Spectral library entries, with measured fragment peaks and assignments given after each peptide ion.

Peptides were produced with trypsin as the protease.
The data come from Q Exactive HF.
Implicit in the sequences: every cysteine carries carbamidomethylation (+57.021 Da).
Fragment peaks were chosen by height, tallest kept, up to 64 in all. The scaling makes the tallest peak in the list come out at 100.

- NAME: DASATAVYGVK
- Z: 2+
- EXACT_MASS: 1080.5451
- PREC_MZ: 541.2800
(895.4890 9) y9
(885.4099 2)
(882.4289 1)
(808.4556 6) y8
(802.4315 1)
(781.4094 1)
(774.3533 3)
(751.2817 1)
(737.4195 11) y7
(732.4237 5)
(705.3741 1)
(666.3552 1)
(653.3108 3)
(645.3947 3)
(636.3713 4) y6
(625.2937 1)
(565.3340 4) y5
(487.2518 1)
(476.2234 2)
(473.2721 1)
(466.2661 8) y4
(450.2446 3)
(443.2084 2)
(439.2432 5) y9-H2O++
(424.9663 1)
(412.2198 1)
(395.7263 1) y8-H2O++
(388.1808 1)
(343.1974 2) int. ATAV
(327.1292 4) b4-H2O
(313.1502 3)
(303.2025 4) y3
(294.1808 3)
(288.2027 3)
(274.1035 4) b3
(256.0927 11) b3-H2O
(251.1023 5)
(249.1600 3)
(246.1809 4) y2
(242.1499 3)
(226.1186 4)
(201.1235 7)
(187.0713 28) b2
(175.1190 15)
(159.0764 55) a2
(147.1127 27) y1
(143.1178 13)
(136.0757 66) imm(Y)
(129.1023 55) y1-H2O
(120.0810 27)
(86.0970 100)
(84.0813 33) imm(K-NH3)
Probability correct: 0.99

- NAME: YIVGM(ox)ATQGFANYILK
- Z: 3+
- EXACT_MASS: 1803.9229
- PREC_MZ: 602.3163
(1377.7216 3)
(1208.5479 18)
(1154.6202 4) y10
(1111.5017 3)
(1102.5203 4)
(1053.5703 5) y9
(1036.5479 4) y9-NH3
(1029.6404 4)
(1028.6318 3)
(1016.4899 4)
(925.5135 28) y8
(901.4691 3)
(882.4517 3)
(868.4942 4) y7
(858.5282 22)
(830.4247 4)
(815.3658 4)
(802.5089 4)
(783.4315 3)
(772.3813 8)
(721.4243 24) y6
(700.4533 4)
(696.8654 3)
(685.3467 3)
(682.3621 4)
(664.2707 8)
(650.3851 10) y5
(604.7796 12)
(568.6707 4)
(559.3444 4)
(518.2872 3)
(462.2343 3) int. ANYI
(458.2062 3)
(433.2438 5) b4
(412.2198 3)
(373.2806 12) y3
(371.1913 4)
(349.1505 12) int. ANY
(317.1815 12) y5-NH3++
(304.1314 10) int. VGM(ox)
(300.1549 13)
(299.1711 3)
(284.1247 7)
(277.1544 29) b2
(276.1010 5) int. GM(ox)A
(268.1656 4)
(260.1963 17) y2
(249.1594 70) a2
(244.1653 11)
(233.1645 15)
(232.0922 12)
(215.1389 16)
(201.1232 27)
(199.1803 12)
(187.0711 14)
(183.1490 12)
(173.1285 19)
(171.1125 11)
(159.0916 15)
(157.1335 13)
(147.1127 36) y1
(143.1179 17)
(136.0756 100) imm(Y)
(129.1022 40) y1-H2O
Probability correct: 0.99

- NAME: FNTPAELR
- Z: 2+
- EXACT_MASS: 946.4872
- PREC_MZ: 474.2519
(800.4272 2) y7
(763.3760 2)
(686.3828 9) y6
(649.2972 4)
(642.3564 3)
(585.3351 25) y5
(547.3029 3)
(498.2675 1)
(488.2831 5) y4
(456.7322 3)
(416.2616 3)
(391.7108 3) y7-H2O++
(383.2116 3)
(363.1666 3) b3
(355.6946 1)
(334.6896 9) y6-H2O++
(317.1613 1)
(293.1710 15) y5++
(288.2027 12) y2
(278.1531 2)
(272.1748 5)
(262.1183 22) b2
(256.1653 3)
(245.0917 9) b2-NH3
(234.1237 4) a2
(217.0969 10)
(201.1233 6)
(185.1283 6)
(175.1189 18) y1
(173.1284 11)
(171.1127 6)
(147.1127 14)
(143.1179 12)
(136.0756 16)
(129.1023 26)
(120.0809 83) imm(F)
(101.0713 11)
(86.0969 100) imm(L/I)
(84.0813 26)
(72.0814 53)
(70.0658 28) imm(P)
Probability correct: 0.99